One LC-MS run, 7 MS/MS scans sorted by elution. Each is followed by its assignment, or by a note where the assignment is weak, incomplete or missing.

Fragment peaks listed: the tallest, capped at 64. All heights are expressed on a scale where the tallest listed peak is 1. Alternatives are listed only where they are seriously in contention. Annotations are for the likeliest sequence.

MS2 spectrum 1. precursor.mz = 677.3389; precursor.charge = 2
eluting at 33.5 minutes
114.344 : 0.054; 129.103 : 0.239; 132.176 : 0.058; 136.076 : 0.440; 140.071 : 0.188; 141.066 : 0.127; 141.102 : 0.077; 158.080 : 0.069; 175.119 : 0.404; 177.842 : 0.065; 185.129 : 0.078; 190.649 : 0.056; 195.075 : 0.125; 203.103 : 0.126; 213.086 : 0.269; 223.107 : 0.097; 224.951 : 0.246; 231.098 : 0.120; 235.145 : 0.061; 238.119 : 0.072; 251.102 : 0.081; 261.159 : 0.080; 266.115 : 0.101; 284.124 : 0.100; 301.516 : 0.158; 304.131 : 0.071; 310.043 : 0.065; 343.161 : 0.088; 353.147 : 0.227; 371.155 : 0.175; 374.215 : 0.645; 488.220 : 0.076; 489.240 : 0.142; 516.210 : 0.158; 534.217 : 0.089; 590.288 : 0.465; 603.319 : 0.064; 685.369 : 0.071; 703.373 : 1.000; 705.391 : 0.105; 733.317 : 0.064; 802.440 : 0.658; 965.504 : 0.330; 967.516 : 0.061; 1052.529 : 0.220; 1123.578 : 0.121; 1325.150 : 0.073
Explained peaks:
mz,ion
175.119,y1
374.215,y4
489.240,y5
590.288,y6
703.373,y7
802.440,y8
965.504,y9
1052.529,y10
1123.578,y11
231.098,b2
685.369,y7-H2O
213.086,b2-H2O
284.124,b3-H2O
371.155,b4-H2O
534.217,b5-H2O
203.103,a2
223.107,SY-CO internal
251.102,SY internal
136.076,Imm-Y
Match: ETASYVLTN[+0.9840]GAAR (confidence 99%)
Mods: deamidation on N9 | Matched intensity: 66% | Bonds covered: 9 of 12 | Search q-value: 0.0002 | Protein: 4-hydroxyphenylpyruvate dioxygenase (hppD, A0ABY6I8Q6) | Location: 60-72 | Order not shown by the fragments: E1-T2, G10-A12

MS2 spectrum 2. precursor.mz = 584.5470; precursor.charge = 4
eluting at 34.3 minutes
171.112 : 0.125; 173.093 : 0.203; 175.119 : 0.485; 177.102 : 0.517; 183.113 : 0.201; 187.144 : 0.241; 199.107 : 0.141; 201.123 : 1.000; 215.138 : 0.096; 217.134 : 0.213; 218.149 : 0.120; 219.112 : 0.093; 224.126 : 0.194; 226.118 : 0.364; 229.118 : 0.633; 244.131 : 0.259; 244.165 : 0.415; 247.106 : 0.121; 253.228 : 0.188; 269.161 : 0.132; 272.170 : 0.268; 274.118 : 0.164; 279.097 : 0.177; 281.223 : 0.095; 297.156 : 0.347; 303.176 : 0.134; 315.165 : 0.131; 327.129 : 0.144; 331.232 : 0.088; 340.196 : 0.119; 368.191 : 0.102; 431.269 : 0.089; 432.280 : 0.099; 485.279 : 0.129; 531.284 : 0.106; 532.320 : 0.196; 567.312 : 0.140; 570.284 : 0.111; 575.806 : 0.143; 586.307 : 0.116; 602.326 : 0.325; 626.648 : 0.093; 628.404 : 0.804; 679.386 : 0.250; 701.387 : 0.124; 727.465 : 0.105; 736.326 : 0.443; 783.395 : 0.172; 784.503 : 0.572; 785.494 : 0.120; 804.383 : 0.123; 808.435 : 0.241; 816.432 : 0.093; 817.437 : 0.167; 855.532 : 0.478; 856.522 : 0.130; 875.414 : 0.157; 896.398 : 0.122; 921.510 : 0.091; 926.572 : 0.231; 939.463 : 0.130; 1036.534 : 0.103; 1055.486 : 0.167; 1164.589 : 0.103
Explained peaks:
mz,ion
175.119,y1
303.176,y2
431.269,y3
532.320,y4
679.386,y5
340.196,y5(2+)
808.435,y6
921.510,y7
1036.534,y8
1164.589,y9
939.463,y16(2+)
626.648,y16(3+)
229.118,b2
816.432,y13-NH3(2+)
201.123,a2
Match: VEVEGGDQEVKQDIEFTKQR via the M+1 peak (confidence 99%)
Mods: none | Matched intensity: 27% | Bonds covered: 11 of 19 | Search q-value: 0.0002 | Protein: Sporulation protein (OGH68_07775, A0ABY6I316) | Location: 58-77 | Order not shown by the fragments: V1-E2, V3-E4, G5-K11

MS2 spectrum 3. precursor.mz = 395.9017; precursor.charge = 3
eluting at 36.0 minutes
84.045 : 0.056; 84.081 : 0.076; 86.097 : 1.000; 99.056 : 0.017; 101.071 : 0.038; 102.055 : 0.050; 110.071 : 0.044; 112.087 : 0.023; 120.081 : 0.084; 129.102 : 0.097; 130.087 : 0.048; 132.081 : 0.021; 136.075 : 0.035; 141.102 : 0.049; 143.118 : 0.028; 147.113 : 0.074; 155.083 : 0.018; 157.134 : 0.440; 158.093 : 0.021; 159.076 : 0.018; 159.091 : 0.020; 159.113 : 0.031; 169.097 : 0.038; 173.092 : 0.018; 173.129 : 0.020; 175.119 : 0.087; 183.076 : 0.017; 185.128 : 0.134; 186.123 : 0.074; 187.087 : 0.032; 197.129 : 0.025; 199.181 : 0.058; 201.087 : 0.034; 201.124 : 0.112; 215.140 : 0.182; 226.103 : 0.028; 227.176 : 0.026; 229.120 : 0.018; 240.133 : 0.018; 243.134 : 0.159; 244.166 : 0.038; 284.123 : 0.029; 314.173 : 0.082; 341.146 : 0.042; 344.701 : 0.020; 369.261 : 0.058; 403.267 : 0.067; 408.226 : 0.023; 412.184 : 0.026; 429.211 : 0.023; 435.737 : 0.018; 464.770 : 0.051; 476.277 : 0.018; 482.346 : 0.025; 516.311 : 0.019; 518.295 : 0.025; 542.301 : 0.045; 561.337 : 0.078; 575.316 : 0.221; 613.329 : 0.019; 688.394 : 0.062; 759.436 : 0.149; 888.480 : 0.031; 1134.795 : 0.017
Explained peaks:
mz,ion
147.113,y1
403.267,y3
518.295,y4
575.316,y5
688.394,y6
344.701,y6(2+)
759.436,y7
888.480,y8
185.128,b2
129.102,y1-H2O
130.087,y1-NH3
201.124,y2-NH3
435.737,y8-H2O(2+)
157.134,a2
173.092,EA-CO internal
183.076,EA-H2O internal
199.181,LL-CO internal
201.087,EA internal
215.140,LE-CO internal
227.176,LL internal
243.134,LE internal
314.173,LEA internal
429.211,GDK[+57.0215]A internal
84.045,Imm-E-H2O
84.081,Imm-K-NH3
86.097,Imm-L/I
102.055,Imm-E
Match: ALLEALGDK[+57.0215]AK (confidence 75%)

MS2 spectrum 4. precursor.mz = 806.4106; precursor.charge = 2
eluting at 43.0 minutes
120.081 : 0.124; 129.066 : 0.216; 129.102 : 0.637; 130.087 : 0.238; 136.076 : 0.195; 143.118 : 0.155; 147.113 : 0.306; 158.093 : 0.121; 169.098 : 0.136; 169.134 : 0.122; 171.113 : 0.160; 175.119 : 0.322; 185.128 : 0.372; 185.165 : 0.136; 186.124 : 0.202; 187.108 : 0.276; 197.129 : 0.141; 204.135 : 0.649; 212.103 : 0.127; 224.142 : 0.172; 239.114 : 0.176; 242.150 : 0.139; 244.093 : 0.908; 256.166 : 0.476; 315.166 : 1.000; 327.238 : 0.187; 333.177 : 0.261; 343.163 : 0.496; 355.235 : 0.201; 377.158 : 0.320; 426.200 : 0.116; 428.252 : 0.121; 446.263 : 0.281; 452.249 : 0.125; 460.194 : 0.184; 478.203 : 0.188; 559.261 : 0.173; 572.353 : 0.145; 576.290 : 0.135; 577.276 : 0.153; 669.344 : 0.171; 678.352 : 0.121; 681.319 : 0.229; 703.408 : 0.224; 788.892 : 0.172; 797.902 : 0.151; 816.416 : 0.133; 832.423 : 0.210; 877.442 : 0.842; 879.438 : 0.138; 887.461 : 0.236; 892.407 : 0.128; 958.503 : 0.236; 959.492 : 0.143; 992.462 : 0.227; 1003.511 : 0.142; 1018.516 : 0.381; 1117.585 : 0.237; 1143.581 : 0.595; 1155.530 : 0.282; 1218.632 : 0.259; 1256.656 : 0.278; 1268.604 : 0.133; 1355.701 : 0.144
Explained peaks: nothing assigned
Match: no confident match

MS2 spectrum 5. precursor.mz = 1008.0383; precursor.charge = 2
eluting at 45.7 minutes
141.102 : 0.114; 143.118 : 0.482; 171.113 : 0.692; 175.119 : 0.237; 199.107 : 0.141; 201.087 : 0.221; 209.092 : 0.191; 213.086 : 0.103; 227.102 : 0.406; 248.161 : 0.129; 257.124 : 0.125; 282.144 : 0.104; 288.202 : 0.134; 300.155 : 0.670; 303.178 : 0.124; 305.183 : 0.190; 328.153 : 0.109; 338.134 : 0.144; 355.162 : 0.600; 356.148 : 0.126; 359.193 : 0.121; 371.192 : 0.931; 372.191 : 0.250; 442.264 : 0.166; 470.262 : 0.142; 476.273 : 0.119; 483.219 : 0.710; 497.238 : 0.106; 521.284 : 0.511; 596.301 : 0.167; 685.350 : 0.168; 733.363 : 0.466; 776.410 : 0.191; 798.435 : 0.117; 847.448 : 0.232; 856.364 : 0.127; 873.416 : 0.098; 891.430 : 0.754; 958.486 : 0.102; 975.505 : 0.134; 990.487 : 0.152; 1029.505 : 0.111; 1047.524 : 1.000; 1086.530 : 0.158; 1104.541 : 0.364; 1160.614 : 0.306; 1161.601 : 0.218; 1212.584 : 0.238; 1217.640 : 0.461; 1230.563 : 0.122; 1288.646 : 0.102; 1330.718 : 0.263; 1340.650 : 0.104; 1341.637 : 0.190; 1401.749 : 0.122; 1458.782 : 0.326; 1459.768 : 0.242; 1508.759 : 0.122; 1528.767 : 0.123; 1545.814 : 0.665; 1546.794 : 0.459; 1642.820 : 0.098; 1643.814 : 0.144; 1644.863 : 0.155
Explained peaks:
mz,ion
248.161,y2
476.273,y4
776.410,y6
847.448,y7
975.505,y8
1104.541,y9
1217.640,y10
1330.718,y11
1401.749,y12
1458.782,y13
1545.814,y14
1644.863,y15
171.113,b2
300.155,b3
371.192,b4
470.262,b5
685.350,b8
798.435,b9
359.193,y3-H2O
958.486,y8-NH3
1086.530,y9-H2O
1528.767,y14-NH3
282.144,b3-H2O
596.301,b7-H2O
143.118,a2
442.264,a5
201.087,EA internal
Match: AVEAVSGALLEQAK[+57.0215]DVETK (confidence 60%); alternatively AVEAVSGALLEQAKD[+57.0215]VETK (confidence 10%)
These differ only in where the modification sits.

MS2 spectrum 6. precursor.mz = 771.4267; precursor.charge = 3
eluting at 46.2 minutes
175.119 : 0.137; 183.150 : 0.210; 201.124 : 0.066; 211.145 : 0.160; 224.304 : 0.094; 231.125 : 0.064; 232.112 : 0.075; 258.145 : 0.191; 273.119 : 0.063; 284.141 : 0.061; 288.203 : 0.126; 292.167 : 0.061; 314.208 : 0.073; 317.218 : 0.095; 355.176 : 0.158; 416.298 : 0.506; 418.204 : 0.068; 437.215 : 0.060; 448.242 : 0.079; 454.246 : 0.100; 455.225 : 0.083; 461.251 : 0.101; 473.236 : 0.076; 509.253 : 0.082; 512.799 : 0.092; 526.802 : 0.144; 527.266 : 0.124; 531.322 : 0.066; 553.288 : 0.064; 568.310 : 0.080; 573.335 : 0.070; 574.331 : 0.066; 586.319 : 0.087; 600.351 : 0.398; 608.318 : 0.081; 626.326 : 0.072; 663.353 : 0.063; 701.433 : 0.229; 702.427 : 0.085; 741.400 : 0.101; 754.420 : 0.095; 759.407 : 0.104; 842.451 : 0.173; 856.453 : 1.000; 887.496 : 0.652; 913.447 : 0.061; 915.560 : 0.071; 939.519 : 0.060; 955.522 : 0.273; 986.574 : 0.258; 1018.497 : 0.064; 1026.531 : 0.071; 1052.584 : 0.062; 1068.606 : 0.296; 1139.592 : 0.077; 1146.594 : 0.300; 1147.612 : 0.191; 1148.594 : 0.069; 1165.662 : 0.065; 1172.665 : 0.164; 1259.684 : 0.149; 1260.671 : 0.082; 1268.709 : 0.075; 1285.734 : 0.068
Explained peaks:
mz,ion
416.298,y3
531.322,y4
701.433,y6
887.496,y8
986.574,y9
1146.594,y10
1259.684,y11
741.400,b7
842.451,b8
939.519,b9
1052.584,b10
526.802,b10(2+)
1165.662,b11
663.353,b12(2+)
553.288,b5-H2O
461.251,b9-H2O(2+)
574.331,b11-H2O(2+)
Match: AAYKHGLTPILC[+57.0215]VGEGLDIRK via the M+1 peak (confidence 99%)
Mods: carbamidomethylation on C12 | Matched intensity: 34% | Bonds covered: 10 of 20 | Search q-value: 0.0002 | Order not shown by the fragments: A1-L7, G14-E15, G16-L17, I19-K21

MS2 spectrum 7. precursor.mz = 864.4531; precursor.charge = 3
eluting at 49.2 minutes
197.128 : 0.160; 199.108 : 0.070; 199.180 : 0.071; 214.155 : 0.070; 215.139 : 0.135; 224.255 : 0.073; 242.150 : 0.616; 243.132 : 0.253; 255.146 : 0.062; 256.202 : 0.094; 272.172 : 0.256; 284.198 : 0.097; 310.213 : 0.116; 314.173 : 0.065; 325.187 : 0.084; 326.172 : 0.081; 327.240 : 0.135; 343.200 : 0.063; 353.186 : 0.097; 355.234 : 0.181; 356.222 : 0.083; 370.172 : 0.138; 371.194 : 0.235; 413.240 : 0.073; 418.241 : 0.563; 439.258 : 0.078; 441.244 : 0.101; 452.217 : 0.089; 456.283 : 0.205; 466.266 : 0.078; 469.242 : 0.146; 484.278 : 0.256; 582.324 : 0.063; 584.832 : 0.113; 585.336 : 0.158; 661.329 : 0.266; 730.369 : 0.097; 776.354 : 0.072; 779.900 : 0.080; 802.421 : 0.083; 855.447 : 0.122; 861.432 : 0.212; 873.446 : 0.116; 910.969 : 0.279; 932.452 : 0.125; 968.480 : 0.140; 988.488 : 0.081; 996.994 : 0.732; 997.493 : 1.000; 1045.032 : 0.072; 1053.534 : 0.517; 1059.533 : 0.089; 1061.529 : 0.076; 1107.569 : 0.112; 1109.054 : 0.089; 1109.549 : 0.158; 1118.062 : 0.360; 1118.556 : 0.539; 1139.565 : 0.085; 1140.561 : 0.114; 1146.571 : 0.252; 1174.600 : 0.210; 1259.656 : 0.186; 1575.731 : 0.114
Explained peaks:
mz,ion
418.241,y4
661.329,y7
776.354,y8
932.452,y9
730.369,y14(2+)
779.900,y15(2+)
861.432,y16(2+)
910.969,y17(2+)
968.480,y18(2+)
996.994,y19(2+)
1053.534,y20(2+)
1118.062,y21(2+)
1174.600,y22(2+)
1259.656,y24(2+)
242.150,b3
355.234,b4
484.278,b5
988.488,y19-NH3(2+)
1045.032,y20-NH3(2+)
1109.054,y21-H2O(2+)
1109.549,y21-NH3(2+)
466.266,b5-H2O
214.155,a3
327.240,a4
456.283,a5
284.198,GIL internal
356.222,ILE internal
413.240,GILE internal
997.493,y19(2+) isotope
1118.556,y21(2+) isotope
Match: AGILEIGDVYVVNKADRDGADATAR via the M+2 peak (confidence 99%)
Mods: none | Matched intensity: 66% | Bonds covered: 14 of 24 | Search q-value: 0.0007 | Protein: Methylmalonyl Co-A mutase-associated GTPase MeaB (meaB, A0ABY6II47) | Location: 181-205 | Order not shown by the fragments: G2-I3, V12-D16, G19-D21, A22-R25

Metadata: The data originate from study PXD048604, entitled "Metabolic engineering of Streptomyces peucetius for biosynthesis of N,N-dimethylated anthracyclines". Species sampled: Streptomyces peucetius subsp. caesius. Proteolysis: trypsin. The spectra come from Q Exactive HF, and fragmentation was by HCD.